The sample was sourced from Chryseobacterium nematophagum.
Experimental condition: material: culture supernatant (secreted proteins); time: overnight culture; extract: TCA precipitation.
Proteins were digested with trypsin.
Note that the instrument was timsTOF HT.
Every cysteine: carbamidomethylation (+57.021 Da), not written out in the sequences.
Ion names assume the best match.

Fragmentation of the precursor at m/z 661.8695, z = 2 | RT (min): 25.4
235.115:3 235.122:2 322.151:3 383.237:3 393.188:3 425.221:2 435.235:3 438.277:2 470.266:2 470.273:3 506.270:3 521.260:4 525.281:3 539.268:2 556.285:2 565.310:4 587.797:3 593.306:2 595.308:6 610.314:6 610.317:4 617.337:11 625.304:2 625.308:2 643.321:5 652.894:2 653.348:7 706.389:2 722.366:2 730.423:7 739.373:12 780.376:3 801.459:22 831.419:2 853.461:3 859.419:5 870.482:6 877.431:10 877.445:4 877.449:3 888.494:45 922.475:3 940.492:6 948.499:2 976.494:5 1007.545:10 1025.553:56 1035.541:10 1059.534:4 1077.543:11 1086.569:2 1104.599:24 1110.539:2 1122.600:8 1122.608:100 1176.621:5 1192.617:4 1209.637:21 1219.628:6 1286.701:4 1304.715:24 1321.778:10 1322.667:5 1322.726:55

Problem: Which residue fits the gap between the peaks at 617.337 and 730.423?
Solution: Gap 113.086: leucine or isoleucine (L/I), residue mass 113.084.

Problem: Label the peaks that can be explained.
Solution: 383.24 (y3 +HVK); 470.27 (y4 +S); 617.34 (y5 +F); 730.42 (y6 +I); 801.46 (y7 +A); 888.49 (y8 +S); 1025.55 (y9 +H); 1122.61 (y10 +P); 1209.64 (y11 +S); 435.24 (b4); 593.31 (b6 +SA); 706.39 (b7 +I); 853.46 (b8 +F); 940.49 (b9 +S); 1077.54 (b10 +H); 1176.62 (b11 +V); 870.48 (y8-H2O); 1007.55 (y9-H2O); 1104.60 (y10-H2O); 1192.62 (y11-NH3); 922.48 (b9-H2O); 1059.53 (b10-H2O); 565.31 (a6); 653.35 (precursor-NH3++); 1322.73 (precursor); 322.15 (int. SPH); 393.19 (int. PHSA); 506.27 (int. PHSAI)

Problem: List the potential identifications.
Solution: LSPHSAIFSHVK, confident